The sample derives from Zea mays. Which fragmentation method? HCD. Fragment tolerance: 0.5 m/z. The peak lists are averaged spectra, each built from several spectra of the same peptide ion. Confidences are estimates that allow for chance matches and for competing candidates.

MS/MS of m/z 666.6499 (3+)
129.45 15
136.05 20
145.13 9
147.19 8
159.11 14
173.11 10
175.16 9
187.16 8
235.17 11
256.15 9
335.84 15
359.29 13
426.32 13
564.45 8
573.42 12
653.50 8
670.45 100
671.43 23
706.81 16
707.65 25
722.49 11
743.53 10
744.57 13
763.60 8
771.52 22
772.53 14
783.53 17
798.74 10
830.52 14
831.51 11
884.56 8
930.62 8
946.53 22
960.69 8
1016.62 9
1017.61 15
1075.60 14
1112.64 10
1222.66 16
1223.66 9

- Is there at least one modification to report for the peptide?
  No reportable modification.

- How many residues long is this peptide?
  Peptide length = 18 residues.

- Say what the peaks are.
  m/z 670.45: y6
m/z 671.43: y6 13C
m/z 946.53: y8
m/z 136.05: Y immonium
m/z 783.53: y7
m/z 1222.66: y10
m/z 335.84: y6^2
m/z 1075.60: y9
m/z 426.32: y4
m/z 359.29: y9^3
m/z 573.42: y5
m/z 173.11: b2
m/z 145.13: a2
m/z 1223.66: y10 13C
m/z 256.15: b3-18
m/z 175.16: y1

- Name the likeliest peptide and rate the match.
  ATTDGTTQFEYLPFGHGR, 0.99

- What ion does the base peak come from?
  Peak at m/z 670.45, assigned y6: the last 6 residues (PFGHGR), charge 1+.